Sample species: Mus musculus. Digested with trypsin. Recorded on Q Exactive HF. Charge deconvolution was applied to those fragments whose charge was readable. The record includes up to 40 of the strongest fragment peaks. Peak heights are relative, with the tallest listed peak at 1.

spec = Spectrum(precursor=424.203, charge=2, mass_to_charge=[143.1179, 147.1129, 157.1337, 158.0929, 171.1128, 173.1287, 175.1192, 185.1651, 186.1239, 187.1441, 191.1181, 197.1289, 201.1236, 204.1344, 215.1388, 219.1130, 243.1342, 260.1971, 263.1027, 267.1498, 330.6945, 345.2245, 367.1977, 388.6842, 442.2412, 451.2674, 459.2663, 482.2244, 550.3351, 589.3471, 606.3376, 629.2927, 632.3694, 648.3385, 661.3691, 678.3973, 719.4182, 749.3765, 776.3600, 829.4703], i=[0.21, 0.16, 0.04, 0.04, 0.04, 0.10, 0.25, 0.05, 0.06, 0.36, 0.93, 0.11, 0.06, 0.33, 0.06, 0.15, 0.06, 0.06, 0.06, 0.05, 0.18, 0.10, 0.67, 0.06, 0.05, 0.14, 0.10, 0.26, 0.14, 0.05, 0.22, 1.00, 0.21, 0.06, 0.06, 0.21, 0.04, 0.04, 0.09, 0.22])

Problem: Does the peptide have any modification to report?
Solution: The answer is no.

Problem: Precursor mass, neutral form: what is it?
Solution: It is 846.391 Da, since (m/z − 1.00728) × 2 gives that value.

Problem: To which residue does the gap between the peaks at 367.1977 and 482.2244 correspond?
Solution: Here the gap is 115.0267, a match for aspartate (D) with its residue mass of 115.0269.

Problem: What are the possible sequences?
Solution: AFFDYGK, 99%

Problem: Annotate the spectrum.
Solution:
- y1, 147.1129
- y2-18, 186.1239
- a2, 191.1181
- y2, 204.1344
- b2, 219.1130
- int. FD, 263.1027
- y3, 367.1977
- y6^2+, 388.6842
- y4, 482.2244
- y5, 629.2927
- y6, 776.3600

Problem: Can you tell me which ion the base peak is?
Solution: The m/z 629.2927 peak is y5, meaning the last 5 residues (FDYGK), charge 1+.

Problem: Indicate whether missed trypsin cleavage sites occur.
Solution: Zero missed sites.

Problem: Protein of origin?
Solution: Mitochondrial ribonuclease P catalytic subunit (Prorp, Q8JZY4), residues 281 to 287.